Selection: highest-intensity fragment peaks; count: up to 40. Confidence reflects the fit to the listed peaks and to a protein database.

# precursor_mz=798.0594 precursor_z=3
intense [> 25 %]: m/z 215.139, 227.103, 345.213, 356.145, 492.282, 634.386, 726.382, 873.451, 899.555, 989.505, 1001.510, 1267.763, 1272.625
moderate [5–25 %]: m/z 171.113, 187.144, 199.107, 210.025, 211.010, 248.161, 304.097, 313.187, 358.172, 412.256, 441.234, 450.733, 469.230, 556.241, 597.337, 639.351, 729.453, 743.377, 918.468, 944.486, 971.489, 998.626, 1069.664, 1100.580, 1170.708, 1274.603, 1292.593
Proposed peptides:
1. QALVGQYTGAMGDVGAFSFFPTK	99%
Modified residues: none; Elemental formula: C110H162N26O32S; Explained intensity: 48%; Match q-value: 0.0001; Protein: Pleiotropic regulatory protein (degT, P74668); Taxon: Synechocystis sp.
Fragment matches:
171.113,int PT-CO
199.107,int PT
248.161,y2
304.097,int MGD
313.187,b3
345.213,y3
412.256,b4
492.282,y4
597.337,b6
639.351,y5
726.382,y6
743.377,b7-NH3
873.451,y7
918.468,b9
944.486,y8
971.489,b10-H2O
989.505,b10
1001.510,y9
1100.580,y10
1272.625,y12
1292.593,b13
Likely also present: TLIPTAVGILTGLPTK [z=2] - b2 215.139, y7 729.453, y9 899.555, y10 998.626, y11 1069.664, y12 1170.708, y13 1267.763

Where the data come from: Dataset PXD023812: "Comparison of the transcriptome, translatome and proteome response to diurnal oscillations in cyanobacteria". Sampled organism(s): Synechocystis sp. PCC 6803 substr. GT-I. The proteins had been digested by trypsin. The instrument was Q Exactive HF, and the fragmentation method was HCD.